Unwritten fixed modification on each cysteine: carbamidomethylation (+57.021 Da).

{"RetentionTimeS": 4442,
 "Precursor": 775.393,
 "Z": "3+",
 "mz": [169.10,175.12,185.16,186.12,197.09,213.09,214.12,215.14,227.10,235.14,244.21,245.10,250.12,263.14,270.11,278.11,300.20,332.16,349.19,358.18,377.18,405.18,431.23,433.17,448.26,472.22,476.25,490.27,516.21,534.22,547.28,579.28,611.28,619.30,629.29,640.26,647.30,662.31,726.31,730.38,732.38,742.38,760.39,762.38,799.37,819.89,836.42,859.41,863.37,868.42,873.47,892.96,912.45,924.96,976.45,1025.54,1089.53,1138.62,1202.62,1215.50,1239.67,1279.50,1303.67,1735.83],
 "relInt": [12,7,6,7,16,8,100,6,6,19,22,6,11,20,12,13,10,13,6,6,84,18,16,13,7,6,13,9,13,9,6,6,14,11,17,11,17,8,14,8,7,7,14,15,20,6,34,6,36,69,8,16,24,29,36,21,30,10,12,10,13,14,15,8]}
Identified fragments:
- 175.12: y1
- 611.28: y5
- 726.31: y6
- 863.37: y7
- 976.45: y8
- 1089.53: y9
- 1202.62: y10
- 1303.67: y11
- 762.38: y13^2
- 819.89: y14^2
- 1735.83: y15
- 868.42: y15^2
- 924.96: y16^2
- 214.12: b2
- 377.18: b3
- 476.25: b4
- 547.28: y5-64
- 662.31: y6-64
- 799.37: y7-64
- 912.45: y8-64
- 1025.54: y9-64
- 1138.62: y10-64
- 1239.67: y11-64
- 730.38: y13-64^2
- 836.42: y15-64^2
- 859.41: y15-18^2
- 892.96: y16-64^2
- 197.09: b2-17
- 186.12: a2
- 349.19: a3
- 448.26: a4
- 213.09: PN(+0.98) internal
- 215.14: TI internal
- 235.14: YV-28 internal
- 250.12: NY-28 internal
- 263.14: YV internal
- 270.11: PN(+0.98)G internal
- 278.11: NY internal
- 433.17: PN(+0.98)GY internal
- 490.27: NYVL internal
- 534.22: PN(+0.98)GYT internal
- 647.30: PN(+0.98)GYTI internal
Interpretation: VNYVLPN(+0.98)GYTIILHDTM(+15.99)TSR
Probability: 99%
PTMs: deamidation on N7 and oxidation on M17
Monoisotopic mass: 2323.1518 Da
Explained intensity: 78%
Backbone bonds with an ion: 14 of 19
Precursor neutral mass: 2323.157 Da

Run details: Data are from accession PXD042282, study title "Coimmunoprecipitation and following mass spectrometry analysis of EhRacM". Material from Entamoeba histolytica HM-1:IMSS was analysed. Conditions of this sample: strain: HM-1:IMSS; material: trophozoites; genotype: empty vector (pEhEx-HA mock); treatment: DSP crosslinking; medium: BIS medium; extract: anti-HA co-immunoprecipitation eluate. The sample was digested using trypsin. Run on Orbitrap Fusion Lumos.